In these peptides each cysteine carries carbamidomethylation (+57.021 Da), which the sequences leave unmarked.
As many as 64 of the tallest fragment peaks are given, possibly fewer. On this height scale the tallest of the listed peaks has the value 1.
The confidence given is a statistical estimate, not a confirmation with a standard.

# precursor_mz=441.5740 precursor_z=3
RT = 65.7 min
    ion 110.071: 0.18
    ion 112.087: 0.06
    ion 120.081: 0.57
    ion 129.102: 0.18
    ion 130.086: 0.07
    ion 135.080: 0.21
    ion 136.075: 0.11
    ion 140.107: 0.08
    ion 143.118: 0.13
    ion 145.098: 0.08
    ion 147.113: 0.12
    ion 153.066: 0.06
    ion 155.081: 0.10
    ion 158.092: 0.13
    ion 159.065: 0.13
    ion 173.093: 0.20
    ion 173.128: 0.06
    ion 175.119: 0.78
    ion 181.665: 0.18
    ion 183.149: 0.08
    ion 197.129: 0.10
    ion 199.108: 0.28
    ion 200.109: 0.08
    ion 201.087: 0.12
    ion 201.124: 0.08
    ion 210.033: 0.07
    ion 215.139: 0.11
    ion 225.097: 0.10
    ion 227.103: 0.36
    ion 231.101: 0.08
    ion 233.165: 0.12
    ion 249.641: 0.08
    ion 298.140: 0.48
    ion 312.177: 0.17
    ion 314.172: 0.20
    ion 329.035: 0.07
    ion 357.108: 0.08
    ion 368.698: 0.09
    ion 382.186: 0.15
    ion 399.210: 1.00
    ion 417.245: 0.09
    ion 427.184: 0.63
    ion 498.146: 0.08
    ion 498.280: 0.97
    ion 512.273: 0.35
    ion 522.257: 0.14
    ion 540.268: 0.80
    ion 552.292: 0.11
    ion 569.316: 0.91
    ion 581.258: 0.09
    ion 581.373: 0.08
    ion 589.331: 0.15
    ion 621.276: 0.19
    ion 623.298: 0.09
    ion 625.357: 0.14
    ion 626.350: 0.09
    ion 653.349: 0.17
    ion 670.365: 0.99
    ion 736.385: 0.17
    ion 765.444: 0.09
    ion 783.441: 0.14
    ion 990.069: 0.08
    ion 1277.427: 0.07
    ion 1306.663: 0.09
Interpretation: PEAELLTAVSHR
Confidence in the match: very high
Lower-ranked matches: none close
Modifications: none | Elemental formula: C57H95N17O19 | Monoisotopic mass: 1321.6990 Da | Bonds covered: 10 of 11 | Protein: Uridylate kinase (pyrH, P9WHK5) | Species: Mycobacterium tuberculosis | Residues the ladder does not order: P1-E2
Peak labels:
    ion 110.071: 0.18 [imm H]
    ion 112.087: 0.06 [imm R-NH3]
    ion 120.081: 0.57 [none]
    ion 129.102: 0.18 [none]
    ion 130.086: 0.07 [none]
    ion 135.080: 0.21 [none]
    ion 136.075: 0.11 [none]
    ion 140.107: 0.08 [none]
    ion 143.118: 0.13 [none]
    ion 145.098: 0.08 [TA-CO internal]
    ion 147.113: 0.12 [none]
    ion 153.066: 0.06 [none]
    ion 155.081: 0.10 [TA-H2O internal]
    ion 158.092: 0.13 [y1-NH3]
    ion 159.065: 0.13 [none]
    ion 173.093: 0.20 [TA internal]
    ion 173.128: 0.06 [none]
    ion 175.119: 0.78 [y1]
    ion 181.665: 0.18 [none]
    ion 183.149: 0.08 [none]
    ion 197.129: 0.10 [LT-H2O internal]
    ion 199.108: 0.28 [a2]
    ion 200.109: 0.08 [y3++]
    ion 201.087: 0.12 [EA internal]
    ion 201.124: 0.08 [none]
    ion 210.033: 0.07 [none]
    ion 215.139: 0.11 [LT internal]
    ion 225.097: 0.10 [SH internal]
    ion 227.103: 0.36 [b2]
    ion 231.101: 0.08 [none]
    ion 233.165: 0.12 [none]
    ion 249.641: 0.08 [y4++]
    ion 298.140: 0.48 [b3]
    ion 312.177: 0.17 [y2]
    ion 314.172: 0.20 [AEL internal]
    ion 329.035: 0.07 [none]
    ion 357.108: 0.08 [none]
    ion 368.698: 0.09 [none]
    ion 382.186: 0.15 [y3-NH3]
    ion 399.210: 1.00 [y3]
    ion 417.245: 0.09 [none]
    ion 427.184: 0.63 [b4]
    ion 498.146: 0.08 [none]
    ion 498.280: 0.97 [y4]
    ion 512.273: 0.35 [a5]
    ion 522.257: 0.14 [b5-H2O]
    ion 540.268: 0.80 [b5]
    ion 552.292: 0.11 [y5-NH3]
    ion 569.316: 0.91 [y5]
    ion 581.258: 0.09 [none]
    ion 581.373: 0.08 [none]
    ion 589.331: 0.15 [none]
    ion 621.276: 0.19 [none]
    ion 623.298: 0.09 [none]
    ion 625.357: 0.14 [a6]
    ion 626.350: 0.09 [none]
    ion 653.349: 0.17 [b6]
    ion 670.365: 0.99 [y6]
    ion 736.385: 0.17 [b7-H2O]
    ion 765.444: 0.09 [y7-H2O]
    ion 783.441: 0.14 [y7]
    ion 990.069: 0.08 [none]
    ion 1277.427: 0.07 [none]
    ion 1306.663: 0.09 [none]

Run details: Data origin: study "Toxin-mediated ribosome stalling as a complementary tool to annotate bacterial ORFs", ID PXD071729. Sample: Mycobacterium tuberculosis H37Rv. Digestion: trypsin. These spectra were measured on Orbitrap Eclipse.